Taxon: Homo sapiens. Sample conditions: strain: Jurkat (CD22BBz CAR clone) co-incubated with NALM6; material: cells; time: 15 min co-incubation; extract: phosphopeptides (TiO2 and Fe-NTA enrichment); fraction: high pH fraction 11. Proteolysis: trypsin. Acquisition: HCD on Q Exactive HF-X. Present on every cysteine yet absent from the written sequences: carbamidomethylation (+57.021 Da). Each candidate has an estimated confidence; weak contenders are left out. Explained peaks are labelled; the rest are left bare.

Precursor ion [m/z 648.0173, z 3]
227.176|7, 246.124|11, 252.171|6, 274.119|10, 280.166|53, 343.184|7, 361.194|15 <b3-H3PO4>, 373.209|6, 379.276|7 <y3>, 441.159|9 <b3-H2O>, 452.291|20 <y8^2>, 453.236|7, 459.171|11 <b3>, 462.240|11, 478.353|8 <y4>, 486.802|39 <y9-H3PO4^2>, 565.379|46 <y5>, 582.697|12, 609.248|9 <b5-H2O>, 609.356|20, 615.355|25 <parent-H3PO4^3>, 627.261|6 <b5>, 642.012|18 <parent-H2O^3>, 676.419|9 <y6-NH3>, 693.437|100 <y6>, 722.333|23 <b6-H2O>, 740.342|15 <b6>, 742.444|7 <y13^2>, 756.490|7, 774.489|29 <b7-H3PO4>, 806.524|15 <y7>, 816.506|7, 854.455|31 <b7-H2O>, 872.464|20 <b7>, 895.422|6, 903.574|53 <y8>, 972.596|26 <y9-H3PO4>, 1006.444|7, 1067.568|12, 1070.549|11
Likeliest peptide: ER[+6.0201]S[+79.9663]PALK[+4.0251]S[+79.9663]PLQSVVVR[+6.0201]
Confidence: high
Calculated monoisotopic mass: 1941.0190 Da | Mass error: +5.7 ppm | Bond coverage: 10 of 15 | Source protein: Thyroid hormone receptor-associated protein 3 (THRAP3, Q9Y2W1) | Precursor neutral mass: 1941.030 Da | Residues whose order the peaks leave open: E1-S3, P4-A5, V14-R16